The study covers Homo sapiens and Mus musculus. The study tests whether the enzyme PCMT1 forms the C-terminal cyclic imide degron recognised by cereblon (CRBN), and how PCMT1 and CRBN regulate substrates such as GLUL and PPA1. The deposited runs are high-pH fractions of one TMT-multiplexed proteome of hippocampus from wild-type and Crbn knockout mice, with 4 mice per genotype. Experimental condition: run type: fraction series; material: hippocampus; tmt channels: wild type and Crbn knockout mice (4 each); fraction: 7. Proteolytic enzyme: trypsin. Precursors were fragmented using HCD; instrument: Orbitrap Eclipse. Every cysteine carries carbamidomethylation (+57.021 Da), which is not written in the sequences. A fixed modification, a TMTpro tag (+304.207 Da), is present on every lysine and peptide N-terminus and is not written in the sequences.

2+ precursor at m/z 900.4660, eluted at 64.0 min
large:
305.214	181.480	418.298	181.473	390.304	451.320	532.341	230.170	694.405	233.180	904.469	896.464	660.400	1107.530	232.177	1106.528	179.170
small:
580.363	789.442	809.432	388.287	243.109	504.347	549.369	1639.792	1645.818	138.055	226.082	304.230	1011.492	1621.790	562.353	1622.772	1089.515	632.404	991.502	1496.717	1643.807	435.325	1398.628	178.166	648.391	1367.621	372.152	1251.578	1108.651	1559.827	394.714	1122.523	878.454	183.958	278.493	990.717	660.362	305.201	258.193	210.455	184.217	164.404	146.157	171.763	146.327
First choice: LNQEDSDNEK, 99%
PTMs: only the fixed ones
Theoretical neutral mass: 1798.9194 Da
Precursor error: -1.1 ppm
Bond coverage: 9 of 9
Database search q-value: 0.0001
Protein: Protein Hook homolog 3 (Hook3, Q8BUK6)
Position in protein: 479-488
Taxon: Mus musculus
Precursor neutral mass: 1798.917 Da
Residues the ladder does not order: none
Labelled peaks:
  451.320 y1 +K
  580.363 y2 +E
  694.405 y3 +N
  809.432 y4 +D
  896.464 y5 +S
  1011.492 y6 +D
  418.298 b1 +L
  532.341 b2 +N
  660.400 b3 +Q
  789.442 b4 +E
  904.469 b5 +D
  991.502 b6 +S
  1106.528 b7 +D
  562.353 y2-H2O
  878.454 y5-H2O
  1122.523 y7-H2O
  390.304 a1
  504.347 a2
  632.404 a3
  243.109 internal NQ
  372.152 internal NQE
  305.214 tag ion
  1107.530 b7 isotope